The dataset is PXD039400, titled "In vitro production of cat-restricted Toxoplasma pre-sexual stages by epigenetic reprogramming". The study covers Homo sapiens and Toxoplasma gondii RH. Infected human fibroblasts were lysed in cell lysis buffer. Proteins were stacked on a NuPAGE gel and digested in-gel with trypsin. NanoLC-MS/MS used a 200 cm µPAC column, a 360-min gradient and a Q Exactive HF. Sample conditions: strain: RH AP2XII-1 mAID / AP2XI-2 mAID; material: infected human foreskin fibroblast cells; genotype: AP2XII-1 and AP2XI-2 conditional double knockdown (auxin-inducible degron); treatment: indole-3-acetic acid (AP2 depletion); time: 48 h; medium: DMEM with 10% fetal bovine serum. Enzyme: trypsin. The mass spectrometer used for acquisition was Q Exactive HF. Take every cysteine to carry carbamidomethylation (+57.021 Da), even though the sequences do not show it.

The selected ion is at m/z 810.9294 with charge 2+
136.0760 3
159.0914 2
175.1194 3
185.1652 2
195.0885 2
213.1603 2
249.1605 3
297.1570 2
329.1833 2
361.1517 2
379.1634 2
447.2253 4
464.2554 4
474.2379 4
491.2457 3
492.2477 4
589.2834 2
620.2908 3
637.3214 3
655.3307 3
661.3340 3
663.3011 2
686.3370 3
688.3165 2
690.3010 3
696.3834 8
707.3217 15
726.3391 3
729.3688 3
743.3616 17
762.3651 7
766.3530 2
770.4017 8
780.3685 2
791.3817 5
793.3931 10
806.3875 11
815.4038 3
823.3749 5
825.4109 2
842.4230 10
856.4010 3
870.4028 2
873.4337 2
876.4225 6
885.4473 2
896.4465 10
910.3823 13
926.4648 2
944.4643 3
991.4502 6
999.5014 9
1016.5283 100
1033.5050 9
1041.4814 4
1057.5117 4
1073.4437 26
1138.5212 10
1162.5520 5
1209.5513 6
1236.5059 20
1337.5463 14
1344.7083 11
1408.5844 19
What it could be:
1. LYGSAIPIVSEENTK (secure, 99%)
Chemical formula: C72H117N17O25 | Theoretical neutral mass: 1619.8407 Da | Explained intensity: 38% | Backbone bonds with an ion: 7 of 14 | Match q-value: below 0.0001 | Protein: 3'(2'),5'-bisphosphate nucleotidase 1 (BN1205_064125, V4ZAR6) | Organism: Toxoplasma gondii | Precursor neutral mass: 1619.844 Da | Residues the ladder does not order: L1-Y2, G3-A5, P7-I8, E12-K15
Peak assignments: y4 = 491.25; y5 = 620.29; y6 = 707.32; y7 = 806.39; y9 = 1016.53; y13 = 1344.71; b5 = 492.25; y6-NH3 = 690.30; y9-NH3 = 999.50; b5-H2O = 474.24; a2 = 249.16; internal-GSAI = 329.18; internal-YGSA = 379.16; internal-PIVSEE = 655.33; Imm-Y = 136.08
Looks chimeric with: VIATYYSCIEMDR (2+), giving y1 = 175.12; b2 = 213.16; y7 = 910.38; y8 = 1073.44; y9 = 1236.51; y10 = 1337.55; y11 = 1408.58